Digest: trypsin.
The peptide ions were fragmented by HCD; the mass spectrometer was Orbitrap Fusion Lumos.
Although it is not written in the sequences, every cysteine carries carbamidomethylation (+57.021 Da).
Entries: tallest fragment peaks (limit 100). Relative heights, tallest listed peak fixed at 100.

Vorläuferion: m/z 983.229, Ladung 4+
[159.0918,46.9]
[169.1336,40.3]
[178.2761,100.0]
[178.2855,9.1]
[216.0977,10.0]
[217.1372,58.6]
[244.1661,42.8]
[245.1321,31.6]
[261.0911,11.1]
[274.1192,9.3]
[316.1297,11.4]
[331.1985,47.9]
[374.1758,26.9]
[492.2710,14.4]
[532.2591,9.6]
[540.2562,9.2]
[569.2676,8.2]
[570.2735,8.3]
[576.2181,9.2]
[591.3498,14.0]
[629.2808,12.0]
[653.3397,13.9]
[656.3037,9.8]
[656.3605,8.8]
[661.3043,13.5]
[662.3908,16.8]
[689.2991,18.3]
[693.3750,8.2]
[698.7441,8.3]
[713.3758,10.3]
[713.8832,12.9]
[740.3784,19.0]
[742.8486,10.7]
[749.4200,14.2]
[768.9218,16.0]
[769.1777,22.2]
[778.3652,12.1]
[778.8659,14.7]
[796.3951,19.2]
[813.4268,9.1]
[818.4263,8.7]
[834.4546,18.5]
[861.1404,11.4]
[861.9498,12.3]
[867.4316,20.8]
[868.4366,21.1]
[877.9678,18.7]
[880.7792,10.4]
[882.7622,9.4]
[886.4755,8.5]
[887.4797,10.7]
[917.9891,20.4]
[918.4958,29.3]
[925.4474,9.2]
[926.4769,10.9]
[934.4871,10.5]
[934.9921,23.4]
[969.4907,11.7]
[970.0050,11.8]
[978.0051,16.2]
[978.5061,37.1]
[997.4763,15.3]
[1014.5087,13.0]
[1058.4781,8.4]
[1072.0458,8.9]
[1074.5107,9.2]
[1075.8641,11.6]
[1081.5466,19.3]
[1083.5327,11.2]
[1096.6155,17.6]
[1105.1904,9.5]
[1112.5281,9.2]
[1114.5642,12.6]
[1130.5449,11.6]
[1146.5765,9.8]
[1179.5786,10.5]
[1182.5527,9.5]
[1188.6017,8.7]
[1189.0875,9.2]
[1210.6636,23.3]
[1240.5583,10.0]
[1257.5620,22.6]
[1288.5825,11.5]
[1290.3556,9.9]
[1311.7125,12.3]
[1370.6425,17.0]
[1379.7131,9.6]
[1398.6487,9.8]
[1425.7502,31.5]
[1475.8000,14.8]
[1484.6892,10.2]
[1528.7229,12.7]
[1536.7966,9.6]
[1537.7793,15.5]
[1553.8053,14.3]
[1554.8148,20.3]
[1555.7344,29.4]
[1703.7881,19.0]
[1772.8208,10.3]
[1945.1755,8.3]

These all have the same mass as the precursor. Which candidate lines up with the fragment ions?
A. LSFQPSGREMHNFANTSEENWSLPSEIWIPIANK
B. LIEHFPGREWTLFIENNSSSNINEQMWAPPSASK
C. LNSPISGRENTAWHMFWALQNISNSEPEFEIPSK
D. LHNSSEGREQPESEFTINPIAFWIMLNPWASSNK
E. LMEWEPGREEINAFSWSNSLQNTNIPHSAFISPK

LMEWEPGREEINAFSWSNSLQNTNIPHSAFISPK, candidate E. Compare the matched b and y ions: 0 for A, 3 for B, 1 for C, 0 for D and 27 for E.

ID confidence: confident, 99%
Fragment matches: 217.1372 [a2] | 331.1985 [y3] | 159.0918 [Imm-W] | 244.1661 [y2] | 978.5061 [y18++ isotope] | 245.1321 [b2] | 1425.7502 [y13] | 1555.7344 [b13] | 374.1758 [b3] | 1210.6636 [y11] | 1257.5620 [b10] | 1554.8148 [y14 isotope] | 689.2991 [b5] | 1096.6155 [y10] | 1370.6425 [b11] | 662.3908 [y6] | 978.0051 [y18++] | 778.8659 [b13++ isotope] | 492.2710 [y9++] | 1553.8053 [y14] | 749.4200 [y7] | 591.3498 [y5] | 653.3397 [int. PHSAFI] | 661.3043 [a5] | 713.8832 [y13++ isotope] | 1114.5642 [y20++] | 1311.7125 [y12] | 778.3652 [b13++] | 629.2808 [b10++] | 969.4907 [y18-NH3++] | 742.8486 [b12++] | 1179.5786 [y21-NH3++] | 934.4871 [y17++] | 713.3758 [y13++] | 1484.6892 [b12] | 1536.7966 [y14-NH3] | 576.2181 [int. MEWE] | 540.2562 [int. PHSAF] | 656.3605 [y12++] | 886.4755 [y8] | 569.2676 [int. PGREE]